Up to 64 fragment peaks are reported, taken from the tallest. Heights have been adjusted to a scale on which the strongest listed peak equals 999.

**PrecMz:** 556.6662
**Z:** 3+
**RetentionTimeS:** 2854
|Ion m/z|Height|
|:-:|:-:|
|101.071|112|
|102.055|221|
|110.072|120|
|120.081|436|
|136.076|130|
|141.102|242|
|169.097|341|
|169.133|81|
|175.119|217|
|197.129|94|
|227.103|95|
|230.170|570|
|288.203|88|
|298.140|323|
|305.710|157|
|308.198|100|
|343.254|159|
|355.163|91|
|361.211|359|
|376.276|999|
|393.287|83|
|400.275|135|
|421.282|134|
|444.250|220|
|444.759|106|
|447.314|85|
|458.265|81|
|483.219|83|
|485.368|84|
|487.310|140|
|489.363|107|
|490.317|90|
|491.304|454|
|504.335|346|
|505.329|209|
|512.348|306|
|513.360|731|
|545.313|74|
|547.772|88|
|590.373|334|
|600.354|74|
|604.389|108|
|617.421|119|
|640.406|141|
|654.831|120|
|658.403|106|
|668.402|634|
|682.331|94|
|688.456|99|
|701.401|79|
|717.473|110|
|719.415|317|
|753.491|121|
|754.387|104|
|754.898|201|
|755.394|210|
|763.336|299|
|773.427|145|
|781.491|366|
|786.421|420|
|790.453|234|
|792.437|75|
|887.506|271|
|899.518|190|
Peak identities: 376.276: y1 | 491.304: y2 | 590.373: y3 | 719.415: y4 | 790.453: y5 | 887.506: y6 | 361.211: b1 | 458.265: b2 | 668.402: b4 | 781.491: b5 | 701.401: y4-H2O | 773.427: y5-NH3 | 640.406: a4 | 753.491: a5 | 298.140: internal-PAE | 308.198: internal-PPL | 421.282: internal-PPLI | 102.055: immonium E | 230.170: cleaved tag
Sequence: [+229.1629]-MPPLIPAEVDK[+229.1629]
Conf.: almost certain, 99%
Other contenders: none in contention
Calculated mass: 1666.9734 Da; Matched intensity: 44%; Protein match: Microtubule-actin cross-linking factor 1 (Macf1, D3ZHV2); Neutral mass: 1666.977 Da; Order taken from the database: P3-L4

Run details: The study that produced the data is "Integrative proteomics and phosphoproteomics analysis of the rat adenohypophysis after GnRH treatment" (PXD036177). Derived from Rattus norvegicus. Digestion enzyme: trypsin. Mass spectrometer Q Exactive HF, fragmentation HCD.